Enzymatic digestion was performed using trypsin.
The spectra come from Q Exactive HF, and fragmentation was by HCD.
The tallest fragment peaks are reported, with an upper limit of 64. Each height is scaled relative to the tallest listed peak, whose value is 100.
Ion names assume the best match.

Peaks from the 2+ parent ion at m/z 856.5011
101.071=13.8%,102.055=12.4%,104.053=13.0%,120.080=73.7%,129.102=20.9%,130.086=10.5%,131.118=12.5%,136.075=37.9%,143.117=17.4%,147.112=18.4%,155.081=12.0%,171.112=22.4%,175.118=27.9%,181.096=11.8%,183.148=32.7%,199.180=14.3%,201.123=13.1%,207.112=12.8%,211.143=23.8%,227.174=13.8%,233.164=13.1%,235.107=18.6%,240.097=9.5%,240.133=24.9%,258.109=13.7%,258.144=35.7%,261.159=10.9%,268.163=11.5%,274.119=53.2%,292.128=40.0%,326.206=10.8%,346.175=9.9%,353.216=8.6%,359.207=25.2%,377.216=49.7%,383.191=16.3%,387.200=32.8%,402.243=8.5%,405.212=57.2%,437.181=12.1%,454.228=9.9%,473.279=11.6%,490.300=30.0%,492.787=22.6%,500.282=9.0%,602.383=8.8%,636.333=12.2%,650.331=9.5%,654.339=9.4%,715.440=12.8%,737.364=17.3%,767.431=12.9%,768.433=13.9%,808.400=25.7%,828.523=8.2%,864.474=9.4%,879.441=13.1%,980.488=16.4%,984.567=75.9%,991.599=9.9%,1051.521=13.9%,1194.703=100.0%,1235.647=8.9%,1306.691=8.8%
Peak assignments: y1 = 147.112; y6 = 602.383; y10 = 984.567; y10++ = 492.787; y12 = 1194.703; b2 = 171.112; b3 = 258.144; b4 = 405.212; y1-H2O = 129.102; y1-NH3 = 130.086; y2-NH3 = 201.123; b3-H2O = 240.133; b4-H2O = 387.200; b5-H2O = 500.282; a2 = 143.117; a4 = 377.216; internal-IPG = 268.163; internal-GSF-H2O = 274.119; internal-GSF = 292.128; internal-PGID = 383.191; internal-PGIDA = 454.228; imm(F) = 120.080
Top hit: IGSFIPIPGIDATVLAK
Certainty: strong, 90%
Formula: C81H134N18O22 | Monoisotopic mass: 1710.9920 Da | Backbone bonds with an ion: 7 of 16 | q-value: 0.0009 | Observed mass: 1710.988 Da